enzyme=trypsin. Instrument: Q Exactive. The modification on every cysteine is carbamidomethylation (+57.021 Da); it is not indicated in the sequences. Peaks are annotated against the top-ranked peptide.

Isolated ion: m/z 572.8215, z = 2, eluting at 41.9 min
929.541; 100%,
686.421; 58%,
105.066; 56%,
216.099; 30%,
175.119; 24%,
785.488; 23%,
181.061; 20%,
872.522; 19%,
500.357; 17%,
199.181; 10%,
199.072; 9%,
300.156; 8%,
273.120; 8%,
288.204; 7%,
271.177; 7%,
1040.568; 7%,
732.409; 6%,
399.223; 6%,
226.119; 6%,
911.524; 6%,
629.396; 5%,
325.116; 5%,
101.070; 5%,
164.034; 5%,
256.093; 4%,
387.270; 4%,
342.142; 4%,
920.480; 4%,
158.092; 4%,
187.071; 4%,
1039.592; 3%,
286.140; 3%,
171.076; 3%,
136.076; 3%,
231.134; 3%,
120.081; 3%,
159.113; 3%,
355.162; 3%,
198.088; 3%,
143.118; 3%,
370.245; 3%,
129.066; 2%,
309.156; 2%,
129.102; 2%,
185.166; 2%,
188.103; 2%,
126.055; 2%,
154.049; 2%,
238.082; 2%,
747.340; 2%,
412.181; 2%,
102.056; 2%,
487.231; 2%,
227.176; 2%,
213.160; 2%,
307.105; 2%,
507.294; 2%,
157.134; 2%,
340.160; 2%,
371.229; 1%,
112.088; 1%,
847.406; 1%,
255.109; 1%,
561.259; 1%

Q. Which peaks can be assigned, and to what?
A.
y1 +R: 175.119
y2 +L: 288.204
y3 +V: 387.270
y4 +L: 500.357
y5 +E: 629.396
y6 +G: 686.421
y7 +V: 785.488
y8 +S: 872.522
y9 +G: 929.541
b2 +SQ: 216.099
b3 +G: 273.120
y1-NH3: 158.092
y2-NH3: 271.177
y3-NH3: 370.245
y9-H2O: 911.524
y10-H2O: 1039.592
y10-NH3: 1040.568
b2-H2O: 198.088
b2-NH3: 199.072
b3-H2O: 255.109
b3-NH3: 256.093
b4-H2O: 342.142
a2: 188.103
internal LV-CO: 185.166
internal GE: 187.071
internal LV: 213.160
internal VGE: 286.140
internal GEL: 300.156
internal VGEL: 399.223
Imm-Q: 101.070
Imm-E: 102.056
Imm-R-NH3: 112.088

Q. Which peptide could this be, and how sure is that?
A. SQGSVGELVLR
Posterior probability: 99%

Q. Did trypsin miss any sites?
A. Zero.

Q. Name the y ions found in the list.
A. y1, y2, y3, y4, y5, y6, y7, y8 and y9.

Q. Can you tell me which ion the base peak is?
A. What appears at m/z 929.541 is y9, namely the last 9 residues (GSVGELVLR), charge 1+.

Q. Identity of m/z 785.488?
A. The peak at m/z 785.488 is assigned to y7, which represents the last 7 residues (VGELVLR), charge 1+.